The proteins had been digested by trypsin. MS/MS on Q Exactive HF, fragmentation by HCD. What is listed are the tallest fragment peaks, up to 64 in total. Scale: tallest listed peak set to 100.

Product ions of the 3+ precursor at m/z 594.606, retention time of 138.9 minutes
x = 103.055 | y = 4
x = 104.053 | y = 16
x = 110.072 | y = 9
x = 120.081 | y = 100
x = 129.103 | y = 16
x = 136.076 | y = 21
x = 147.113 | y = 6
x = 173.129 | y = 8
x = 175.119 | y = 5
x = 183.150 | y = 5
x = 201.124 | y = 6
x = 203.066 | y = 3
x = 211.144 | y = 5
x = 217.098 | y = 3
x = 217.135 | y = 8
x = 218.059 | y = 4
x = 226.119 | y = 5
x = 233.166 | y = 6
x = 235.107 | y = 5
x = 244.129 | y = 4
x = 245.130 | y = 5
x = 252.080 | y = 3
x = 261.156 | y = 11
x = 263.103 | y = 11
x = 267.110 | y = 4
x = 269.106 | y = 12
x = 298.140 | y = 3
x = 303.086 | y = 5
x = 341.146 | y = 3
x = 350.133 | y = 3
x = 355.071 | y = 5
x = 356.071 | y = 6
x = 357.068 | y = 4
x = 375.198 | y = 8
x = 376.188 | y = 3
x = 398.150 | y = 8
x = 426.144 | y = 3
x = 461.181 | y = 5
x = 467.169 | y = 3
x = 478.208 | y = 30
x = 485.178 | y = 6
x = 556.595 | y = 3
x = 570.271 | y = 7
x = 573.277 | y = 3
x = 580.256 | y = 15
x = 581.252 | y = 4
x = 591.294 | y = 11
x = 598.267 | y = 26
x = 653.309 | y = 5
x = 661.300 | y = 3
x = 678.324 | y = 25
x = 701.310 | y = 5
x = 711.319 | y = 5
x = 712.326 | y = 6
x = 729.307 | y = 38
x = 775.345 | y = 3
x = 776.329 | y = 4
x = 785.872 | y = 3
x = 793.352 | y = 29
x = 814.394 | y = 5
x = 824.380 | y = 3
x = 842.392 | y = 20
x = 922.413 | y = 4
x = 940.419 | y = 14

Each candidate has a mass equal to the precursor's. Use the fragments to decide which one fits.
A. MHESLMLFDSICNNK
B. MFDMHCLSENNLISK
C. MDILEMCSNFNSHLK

A - MHESLMLFDSICNNK. Number of matched b and y ions: 14 for A, 1 for B and 1 for C.

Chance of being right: 99%
Marked peaks: imm(F) 120.081 | b6 729.307 | y4 478.208 | y7 793.352 | b5 598.267 | y6 678.324 | b7 842.392 | y1-H2O 129.103 | imm(M) 104.053 | b5-H2O 580.256 | y8 940.419 | b2 269.106 | y5 591.294 | y2 261.156 | internal FD 263.103 | imm(H) 110.072 | b3 398.150 | internal SL-CO 173.129 | y3 375.198 | a5 570.271 | y1 147.113 | b4 485.178 | internal SL 201.124 | internal FD-CO 235.107 | a6 701.310 | internal LM 245.130 | a7 814.394 | y4-NH3 461.181 | y7-NH3 776.329 | internal HE 267.110 | y8-H2O 922.413 | y2-NH3 244.129 | internal CN 218.059 | internal LFD 376.188 | b4-H2O 467.169 | b7-H2O 824.380 | y6-NH3 661.300 | internal FDS 350.133 | y7-H2O 775.345 | internal DS 203.066